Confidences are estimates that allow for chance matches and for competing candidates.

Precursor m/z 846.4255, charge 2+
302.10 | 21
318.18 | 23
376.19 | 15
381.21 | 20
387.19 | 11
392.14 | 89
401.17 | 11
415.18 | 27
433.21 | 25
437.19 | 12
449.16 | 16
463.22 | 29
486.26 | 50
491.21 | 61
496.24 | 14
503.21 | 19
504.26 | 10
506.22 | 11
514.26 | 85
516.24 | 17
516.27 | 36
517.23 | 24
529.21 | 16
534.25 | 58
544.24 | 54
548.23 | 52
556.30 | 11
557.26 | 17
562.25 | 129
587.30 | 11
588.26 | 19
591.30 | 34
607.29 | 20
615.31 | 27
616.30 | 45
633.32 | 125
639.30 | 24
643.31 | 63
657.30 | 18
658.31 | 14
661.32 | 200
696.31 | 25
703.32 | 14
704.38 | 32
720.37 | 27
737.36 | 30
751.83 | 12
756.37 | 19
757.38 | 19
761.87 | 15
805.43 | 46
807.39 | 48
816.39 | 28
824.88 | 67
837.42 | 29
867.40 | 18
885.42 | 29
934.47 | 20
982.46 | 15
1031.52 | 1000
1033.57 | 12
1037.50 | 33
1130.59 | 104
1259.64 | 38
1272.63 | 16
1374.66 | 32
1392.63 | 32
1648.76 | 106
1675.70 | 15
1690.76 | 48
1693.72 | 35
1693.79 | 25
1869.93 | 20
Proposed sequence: GLFDEVPETLSEVEK
Certainty: confident, 99%
Molecular formula: C75H118N16O28 | Theoretical neutral mass: 1690.8301 Da | Matched intensity: 64% | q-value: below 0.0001
Ion assignments: y9 1031.52; b6 661.32; b5 562.25; a6 633.32; y10 1130.59; FDE internal 392.14; b6-H2O 643.31; FDEV internal 491.21; a5 534.25; b5-H2O 544.24; y4-H2O 486.26; y7 805.43; y11 1259.64; y9++ 516.27; y5 591.30; y6 704.38; y12 1374.66; prec-H2O++ 837.42; b4 433.21; b3 318.18; y8 934.47; LFD internal 376.19; y4 504.26

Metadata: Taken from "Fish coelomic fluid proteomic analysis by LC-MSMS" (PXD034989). The peptides come from proteins digested with trypsin. MS used: timsTOF Pro.